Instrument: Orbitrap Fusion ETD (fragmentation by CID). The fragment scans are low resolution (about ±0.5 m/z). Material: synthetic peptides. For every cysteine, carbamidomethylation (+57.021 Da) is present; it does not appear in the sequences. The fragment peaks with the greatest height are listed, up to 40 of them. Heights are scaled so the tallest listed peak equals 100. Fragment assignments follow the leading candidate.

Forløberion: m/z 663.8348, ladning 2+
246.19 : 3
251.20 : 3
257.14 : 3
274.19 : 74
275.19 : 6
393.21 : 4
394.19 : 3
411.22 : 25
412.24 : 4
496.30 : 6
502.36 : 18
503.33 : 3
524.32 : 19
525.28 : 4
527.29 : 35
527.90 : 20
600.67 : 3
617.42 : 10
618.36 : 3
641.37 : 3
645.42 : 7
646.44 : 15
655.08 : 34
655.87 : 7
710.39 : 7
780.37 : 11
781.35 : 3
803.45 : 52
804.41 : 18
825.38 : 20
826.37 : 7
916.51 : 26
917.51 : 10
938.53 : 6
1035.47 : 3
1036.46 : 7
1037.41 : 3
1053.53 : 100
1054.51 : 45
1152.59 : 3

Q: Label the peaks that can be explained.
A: {"y4": 502.36, "y5 +D": 617.42, "y6 +W": 803.45, "y7 +I": 916.51, "b3 +CLH": 411.22, "b4 +I": 524.32, "b5 +W": 710.39, "b6 +D": 825.38, "b7 +L": 938.53, "b9 +DV": 1152.59, "b3-18": 393.21, "b8-18": 1035.47, "a2": 246.19, "a4": 496.30, "y2 or b2": 274.19, "y8^2+ or b8^2+": 527.29, "y8 or b8": 1053.53, "p-18^2+": 655.08, "b3 13C": 412.24, "y4 13C": 503.33, "b4 13C": 525.28, "y5 13C": 618.36, "y6 13C": 804.41, "b6 13C": 826.37, "y7 13C": 917.51}

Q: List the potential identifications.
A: CLHIWDLDVR
Reliability: 99%

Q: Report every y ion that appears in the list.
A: y4, y5, y6 and y7.

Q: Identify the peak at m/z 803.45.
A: Identity of m/z 803.45: y6 - the last 6 residues (WDLDVR), charge 1+.

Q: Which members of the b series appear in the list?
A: b3, b4, b5, b6, b7 and b9.